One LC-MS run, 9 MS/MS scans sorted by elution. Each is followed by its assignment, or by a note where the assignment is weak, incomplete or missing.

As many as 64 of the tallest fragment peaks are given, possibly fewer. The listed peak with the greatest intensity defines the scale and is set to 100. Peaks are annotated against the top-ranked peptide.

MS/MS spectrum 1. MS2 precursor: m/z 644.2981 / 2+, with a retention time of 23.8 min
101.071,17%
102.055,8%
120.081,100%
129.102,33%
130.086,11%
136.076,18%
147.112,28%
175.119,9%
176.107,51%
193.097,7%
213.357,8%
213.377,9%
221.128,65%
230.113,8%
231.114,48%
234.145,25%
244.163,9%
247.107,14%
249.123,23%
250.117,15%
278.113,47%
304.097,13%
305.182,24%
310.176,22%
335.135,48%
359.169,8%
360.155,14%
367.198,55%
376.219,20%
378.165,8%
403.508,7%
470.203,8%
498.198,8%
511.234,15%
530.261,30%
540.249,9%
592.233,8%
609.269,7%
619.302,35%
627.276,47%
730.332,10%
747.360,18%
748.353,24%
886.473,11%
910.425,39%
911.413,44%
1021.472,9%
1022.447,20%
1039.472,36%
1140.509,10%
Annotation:
147.11 → y1
234.15 → y2
305.18 → y3
376.22 → y4
619.30 → y6
747.36 → y7
910.43 → y8
1039.47 → y9
1140.51 → y10
249.12 → b2
378.17 → b3
129.10 → y1-18
130.09 → y1-17
730.33 → y7-17
1022.45 → y9-17
511.23 → y9-18^2
231.11 → b2-18
360.16 → b3-18
221.13 → a2
230.11 → AAS internal
101.07 → immonium Q
102.06 → immonium E
120.08 → immonium F
136.08 → immonium Y
Leading candidate: FTQ[Deamidated]YQNEAASK
Posterior probability: 60%
Alternatives: FTQYQ[Deamidated]NEAASK (35%)
Same sequence; the site is what is uncertain.

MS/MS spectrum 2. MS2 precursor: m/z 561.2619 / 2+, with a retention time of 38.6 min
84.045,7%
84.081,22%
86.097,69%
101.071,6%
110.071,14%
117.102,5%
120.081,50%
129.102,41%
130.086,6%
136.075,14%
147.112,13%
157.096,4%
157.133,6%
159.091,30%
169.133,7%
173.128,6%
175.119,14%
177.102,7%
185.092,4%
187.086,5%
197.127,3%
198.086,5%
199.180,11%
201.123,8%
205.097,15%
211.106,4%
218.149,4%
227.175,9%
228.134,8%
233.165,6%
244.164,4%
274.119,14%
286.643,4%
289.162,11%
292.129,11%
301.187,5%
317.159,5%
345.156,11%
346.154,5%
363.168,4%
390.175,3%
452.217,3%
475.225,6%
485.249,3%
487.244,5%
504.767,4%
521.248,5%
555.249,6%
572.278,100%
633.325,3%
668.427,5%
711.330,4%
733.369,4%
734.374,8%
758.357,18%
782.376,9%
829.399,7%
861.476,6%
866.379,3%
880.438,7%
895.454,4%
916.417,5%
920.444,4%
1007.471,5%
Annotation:
175.12 → y1
289.16 → y2
475.23 → y4
572.28 → y5
286.64 → y5^2
758.36 → y6
829.40 → y7
205.10 → b2
292.13 → b3
363.17 → b4
555.25 → y5-17
187.09 → b2-18
274.12 → b3-18
345.16 → b4-18
177.10 → a2
84.05 → immonium E-18
120.08 → immonium F
159.09 → immonium W
Leading candidate: FGSAWPGENR via the M+1 peak
Posterior probability: 99%

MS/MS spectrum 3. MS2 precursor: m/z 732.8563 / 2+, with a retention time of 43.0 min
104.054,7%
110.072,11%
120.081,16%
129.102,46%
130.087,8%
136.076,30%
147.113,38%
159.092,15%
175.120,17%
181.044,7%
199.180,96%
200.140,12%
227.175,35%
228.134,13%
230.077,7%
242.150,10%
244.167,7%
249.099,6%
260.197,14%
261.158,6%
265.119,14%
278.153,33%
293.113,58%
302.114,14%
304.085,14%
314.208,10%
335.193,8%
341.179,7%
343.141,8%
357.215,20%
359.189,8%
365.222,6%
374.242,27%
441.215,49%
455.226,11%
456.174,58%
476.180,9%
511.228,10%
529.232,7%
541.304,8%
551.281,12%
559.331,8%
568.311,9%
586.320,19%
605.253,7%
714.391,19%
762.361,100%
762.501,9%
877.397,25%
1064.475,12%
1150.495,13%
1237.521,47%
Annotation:
147.11 → y1
335.19 → y3
762.36 → y7
877.40 → y8
1150.50 → y10
1237.52 → y11
227.18 → b2
314.21 → b3
129.10 → y1-18
130.09 → y1-17
199.18 → a2
476.18 → SSWD internal
159.09 → immonium W
Leading candidate: LISSWDPNSETSK via the M+1 peak
Posterior probability: 99%

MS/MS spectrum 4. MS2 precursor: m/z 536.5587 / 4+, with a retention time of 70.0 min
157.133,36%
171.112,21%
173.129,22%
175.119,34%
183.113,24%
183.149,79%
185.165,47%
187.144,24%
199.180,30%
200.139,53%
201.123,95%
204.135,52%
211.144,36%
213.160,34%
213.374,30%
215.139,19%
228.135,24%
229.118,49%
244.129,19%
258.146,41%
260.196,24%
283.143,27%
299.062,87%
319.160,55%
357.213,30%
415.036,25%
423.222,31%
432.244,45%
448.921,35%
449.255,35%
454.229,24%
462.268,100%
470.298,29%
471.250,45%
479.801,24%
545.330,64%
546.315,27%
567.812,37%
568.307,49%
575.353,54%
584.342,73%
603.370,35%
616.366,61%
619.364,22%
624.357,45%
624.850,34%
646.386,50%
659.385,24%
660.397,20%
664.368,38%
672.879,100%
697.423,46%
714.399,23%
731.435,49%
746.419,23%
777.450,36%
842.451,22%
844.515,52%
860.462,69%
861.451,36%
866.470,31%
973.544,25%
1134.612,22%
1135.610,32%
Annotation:
423.22 → y3
664.37 → y5
777.45 → y6
1134.61 → y9
567.81 → y9^2
624.36 → y10^2
672.88 → y11^2
448.92 → y11^3
228.14 → b2
471.25 → b4
584.34 → b5
697.42 → b6
258.15 → y2-18
714.40 → y12-18^2
454.23 → b4-17
200.14 → a2
357.21 → IKD internal
470.30 → IKDI internal
568.31 → PLNDK internal
449.26 → y11^3 M+1
1135.61 → y9 M+1
Leading candidate: NIKDILTPLNDKIQLFEK via the M+1 peak
Posterior probability: 99%

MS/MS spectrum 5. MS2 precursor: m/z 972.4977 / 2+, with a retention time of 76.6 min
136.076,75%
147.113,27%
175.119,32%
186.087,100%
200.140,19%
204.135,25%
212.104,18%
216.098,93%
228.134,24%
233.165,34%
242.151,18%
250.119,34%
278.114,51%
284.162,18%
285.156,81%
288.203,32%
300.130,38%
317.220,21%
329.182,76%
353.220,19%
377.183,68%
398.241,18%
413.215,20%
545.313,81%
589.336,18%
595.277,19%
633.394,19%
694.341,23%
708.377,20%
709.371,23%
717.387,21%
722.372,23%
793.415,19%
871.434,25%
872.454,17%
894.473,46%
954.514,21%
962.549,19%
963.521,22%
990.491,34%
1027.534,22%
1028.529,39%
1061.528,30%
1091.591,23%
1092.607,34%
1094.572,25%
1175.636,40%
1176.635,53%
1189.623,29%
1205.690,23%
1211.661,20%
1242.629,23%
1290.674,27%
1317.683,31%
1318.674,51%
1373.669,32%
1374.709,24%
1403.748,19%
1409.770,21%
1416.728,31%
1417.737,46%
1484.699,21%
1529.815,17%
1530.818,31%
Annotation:
147.11 → y1
204.14 → y2
317.22 → y3
545.31 → y5
708.38 → y6
871.43 → y7
1027.53 → y9
216.10 → b2
329.18 → b3
136.08 → immonium Y
1028.53 → y9 M+1
Leading candidate: TNLLQMDVGVYYPMLGK via the M+2 peak
Posterior probability: 98%

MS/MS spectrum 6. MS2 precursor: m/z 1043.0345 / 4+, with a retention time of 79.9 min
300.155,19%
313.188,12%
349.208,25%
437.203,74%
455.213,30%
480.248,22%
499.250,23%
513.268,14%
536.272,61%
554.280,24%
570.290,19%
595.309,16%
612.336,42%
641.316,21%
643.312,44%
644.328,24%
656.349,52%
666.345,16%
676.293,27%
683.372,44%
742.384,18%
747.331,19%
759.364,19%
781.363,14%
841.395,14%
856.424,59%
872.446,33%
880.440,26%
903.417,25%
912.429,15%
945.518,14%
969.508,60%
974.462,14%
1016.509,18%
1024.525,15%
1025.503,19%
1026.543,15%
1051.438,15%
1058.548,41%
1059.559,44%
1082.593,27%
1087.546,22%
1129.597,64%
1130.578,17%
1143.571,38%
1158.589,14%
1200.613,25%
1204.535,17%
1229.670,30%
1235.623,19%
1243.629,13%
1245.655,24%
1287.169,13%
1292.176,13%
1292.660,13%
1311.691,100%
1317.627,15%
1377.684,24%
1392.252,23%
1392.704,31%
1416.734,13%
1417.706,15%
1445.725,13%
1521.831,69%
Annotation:
349.21 → y3
480.25 → y4
643.31 → y5
742.38 → y6
856.42 → y7
969.51 → y8
1082.59 → y9
1245.66 → y10
1445.73 → y12
1143.57 → y19^2
1235.62 → y21^2
1292.18 → y22^2
300.16 → b3
513.27 → b5
612.34 → b6
683.37 → b7
1243.63 → b12
595.31 → b6-17
666.35 → b7-17
313.19 → VNV internal
676.29 → PYATQD internal
Leading candidate: IADVNVAPYATQDVQIALPELKEEDAEYLLNVYMTTK via the M+1 peak
Posterior probability: 85%

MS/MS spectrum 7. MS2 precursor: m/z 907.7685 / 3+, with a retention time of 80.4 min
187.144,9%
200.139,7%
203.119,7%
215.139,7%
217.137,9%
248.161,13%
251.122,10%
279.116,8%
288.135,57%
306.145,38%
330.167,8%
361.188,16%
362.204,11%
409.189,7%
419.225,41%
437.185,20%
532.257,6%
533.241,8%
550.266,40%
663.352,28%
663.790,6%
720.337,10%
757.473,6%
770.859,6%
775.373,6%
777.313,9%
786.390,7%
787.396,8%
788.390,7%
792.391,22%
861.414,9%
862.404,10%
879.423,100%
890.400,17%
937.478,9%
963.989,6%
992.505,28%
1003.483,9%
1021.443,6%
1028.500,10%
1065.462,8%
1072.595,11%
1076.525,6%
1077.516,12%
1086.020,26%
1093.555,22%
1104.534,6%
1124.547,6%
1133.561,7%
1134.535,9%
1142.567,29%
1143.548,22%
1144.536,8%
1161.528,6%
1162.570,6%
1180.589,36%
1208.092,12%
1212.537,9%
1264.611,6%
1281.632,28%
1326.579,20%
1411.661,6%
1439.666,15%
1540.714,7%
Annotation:
248.16 → y2
362.20 → y3
419.23 → y4
663.35 → y6
792.39 → y7
879.42 → y8
992.51 → y9
1093.56 → y10
1180.59 → y11
1281.63 → y12
963.99 → y17^2
1028.50 → y18^2
1142.57 → y20^2
1208.09 → y21^2
306.15 → b3
437.19 → b4
550.27 → b5
1065.46 → b9
533.24 → b9^2
1212.54 → b10
1326.58 → b11
663.79 → b11^2
1439.67 → b12
720.34 → b12^2
1540.71 → b13
770.86 → b13^2
1086.02 → b19^2
775.37 → y7-17
861.41 → y8-18
862.40 → y8-17
1076.53 → y10-17
1162.57 → y11-18
1264.61 → y12-17
1133.56 → y20-18^2
288.14 → b3-18
532.26 → b5-18
1077.52 → b19-17^2
409.19 → a4
1411.66 → a12
187.14 → LT-28 internal
215.14 → LT internal
251.12 → FM-28 internal
279.12 → FM internal
330.17 → ISE internal
Leading candidate: ASFMIDEDRFNLTSTISELMGNTK via the M+1 peak
Posterior probability: 99%

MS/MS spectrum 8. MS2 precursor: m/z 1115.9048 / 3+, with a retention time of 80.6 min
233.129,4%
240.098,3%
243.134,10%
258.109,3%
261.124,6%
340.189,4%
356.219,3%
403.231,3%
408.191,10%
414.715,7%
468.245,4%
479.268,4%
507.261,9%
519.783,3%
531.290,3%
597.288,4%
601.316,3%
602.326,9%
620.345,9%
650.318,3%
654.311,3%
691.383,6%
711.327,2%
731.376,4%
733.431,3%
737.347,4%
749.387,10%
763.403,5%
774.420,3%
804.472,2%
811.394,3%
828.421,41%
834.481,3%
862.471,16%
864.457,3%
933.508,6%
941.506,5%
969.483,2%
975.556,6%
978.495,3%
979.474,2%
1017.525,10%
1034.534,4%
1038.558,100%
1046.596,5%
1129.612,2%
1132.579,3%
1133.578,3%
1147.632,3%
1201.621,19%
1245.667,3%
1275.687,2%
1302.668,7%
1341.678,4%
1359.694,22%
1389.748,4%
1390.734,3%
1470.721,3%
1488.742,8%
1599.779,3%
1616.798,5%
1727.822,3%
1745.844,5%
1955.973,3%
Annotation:
403.23 → y3
531.29 → y4
602.33 → y5
731.38 → y6
828.42 → y7
414.72 → y7^2
941.51 → y8
1038.56 → y9
519.78 → y9^2
1201.62 → y10
601.32 → y10^2
1302.67 → y11
1359.69 → y12
1488.74 → y13
1616.80 → y14
1745.84 → y15
1955.97 → y17
978.50 → y17^2
243.13 → b2
356.22 → b3
763.40 → b6
862.47 → b7
975.56 → b8
1046.60 → b9
1147.63 → b10
1389.75 → b12
811.39 → y7-17
1341.68 → y12-18
1470.72 → y13-18
1599.78 → y14-17
1727.82 → y15-18
969.48 → y17-18^2
834.48 → a7
233.13 → PY-28 internal
240.10 → EQ-18 internal
258.11 → EQ internal
261.12 → PY internal
340.19 → ELP internal
408.19 → PYF internal
468.25 → PIEQ internal
507.26 → PYFV internal
597.29 → PIEQE internal
620.35 → PYFVL internal
654.31 → PIEQEG internal
691.38 → PYFVLA internal
Leading candidate: LELPYFVLATQNPIEQEGTYPLPEAQLDR via the M+1 peak
Posterior probability: 80%
Alternatives: LELPYFVLATQN[Deamidated]PIEQEGTYPLPEAQLDR (20%)
Deamidation and a 13C precursor both add about 1 Da.

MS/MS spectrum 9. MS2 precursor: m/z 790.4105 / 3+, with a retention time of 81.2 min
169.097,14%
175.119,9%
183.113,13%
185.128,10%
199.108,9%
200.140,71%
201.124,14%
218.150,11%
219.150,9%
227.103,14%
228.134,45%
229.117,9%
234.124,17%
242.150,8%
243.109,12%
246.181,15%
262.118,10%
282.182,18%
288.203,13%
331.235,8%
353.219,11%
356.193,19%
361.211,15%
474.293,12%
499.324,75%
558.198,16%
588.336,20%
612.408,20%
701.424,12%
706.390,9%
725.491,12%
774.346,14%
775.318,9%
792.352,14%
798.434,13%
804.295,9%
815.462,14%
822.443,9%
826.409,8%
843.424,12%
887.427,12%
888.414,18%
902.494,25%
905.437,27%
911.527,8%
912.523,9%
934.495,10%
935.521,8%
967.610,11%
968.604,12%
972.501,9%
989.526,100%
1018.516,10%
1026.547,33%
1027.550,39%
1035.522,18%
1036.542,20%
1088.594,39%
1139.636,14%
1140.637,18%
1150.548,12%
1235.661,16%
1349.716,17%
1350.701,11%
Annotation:
246.18 → y2
361.21 → y3
474.29 → y4
588.34 → y5
701.42 → y6
815.46 → y7
902.49 → y8
989.53 → y9
1088.59 → y10
1235.66 → y11
1349.72 → y12
228.13 → b2
356.19 → b3
792.35 → b7
905.44 → b8
1018.52 → b9
798.43 → y7-17
972.50 → y9-17
774.35 → b7-18
887.43 → b8-18
888.41 → b8-17
200.14 → a2
201.12 → LD-28 internal
229.12 → LD internal
234.12 → NF-28 internal
242.15 → IQ internal
262.12 → NF internal
Leading candidate: NIQSDSFLINFVSSNLNLDVK via the M+2 peak
Posterior probability: 90%
Alternatives: NIQSDSFLIN[Deamidated]FVSSNLNLDVK via the M+1 peak (10%)
Deamidation and a 13C precursor both add about 1 Da.

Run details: The sample was taken from Maribacter sp. MAR_2009_72. The study asks how particle-associated Maribacter strains degrade laminarin without a canonical polysaccharide utilization locus. Maribacter sp. MAR_2009_72 was grown on limiting casamino acids alone or with added laminarin, glucose or galactose, in triplicate cultures, and whole-cell proteomes were compared. Experimental condition: strain: MAR_2009_72 (DSM 29384); material: cells; medium: HaHa_100V with 0.3 g/L casamino acids; treatment: galactose; dose: 2 g/L; time: harvest at OD600 0.25. For digestion, trypsin was used. Instrument: Q Exactive HF, HCD.